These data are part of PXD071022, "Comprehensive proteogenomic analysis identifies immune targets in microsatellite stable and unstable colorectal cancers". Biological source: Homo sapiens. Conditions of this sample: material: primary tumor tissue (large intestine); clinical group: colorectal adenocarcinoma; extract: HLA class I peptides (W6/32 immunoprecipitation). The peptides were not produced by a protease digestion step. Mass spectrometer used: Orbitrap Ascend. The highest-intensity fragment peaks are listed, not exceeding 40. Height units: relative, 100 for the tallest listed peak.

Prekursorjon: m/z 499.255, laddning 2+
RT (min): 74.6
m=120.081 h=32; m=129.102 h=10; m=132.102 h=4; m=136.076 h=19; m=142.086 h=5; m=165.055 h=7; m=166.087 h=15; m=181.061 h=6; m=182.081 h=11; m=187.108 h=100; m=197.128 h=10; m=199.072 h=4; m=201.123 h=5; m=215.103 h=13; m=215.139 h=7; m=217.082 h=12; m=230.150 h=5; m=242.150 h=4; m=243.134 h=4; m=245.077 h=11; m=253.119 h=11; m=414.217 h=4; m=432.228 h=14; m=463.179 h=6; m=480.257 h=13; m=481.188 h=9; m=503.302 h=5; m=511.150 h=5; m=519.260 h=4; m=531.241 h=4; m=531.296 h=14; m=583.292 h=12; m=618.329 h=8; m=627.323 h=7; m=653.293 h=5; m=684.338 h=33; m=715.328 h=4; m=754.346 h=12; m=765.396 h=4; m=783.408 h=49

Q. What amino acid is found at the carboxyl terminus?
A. The residue is phenylalanine (F).

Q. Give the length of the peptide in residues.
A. Number of residues: 9.

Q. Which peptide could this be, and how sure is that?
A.
1. DVVTKCVSF (0.99)

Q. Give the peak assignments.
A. y1 at 166.09 | y2 at 253.12 | y5 at 583.29 | y6 at 684.34 | y7 at 783.41 | b2 at 215.10 | y7-H2O at 765.40 | a2 at 187.11 | int. VT at 201.12 | int. TK at 230.15 | int. VTKC at 432.23 | immonium F at 120.08

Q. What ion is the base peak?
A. The ion observed at m/z 187.108 is a2. It represents the first 2 residues (DV), charge 1+, minus CO.

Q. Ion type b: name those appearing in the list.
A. b2.

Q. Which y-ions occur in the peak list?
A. y1, y2, y5, y6 and y7.

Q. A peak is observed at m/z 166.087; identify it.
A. At m/z 166.087: y1, corresponding to the last residue (F), charge 1+.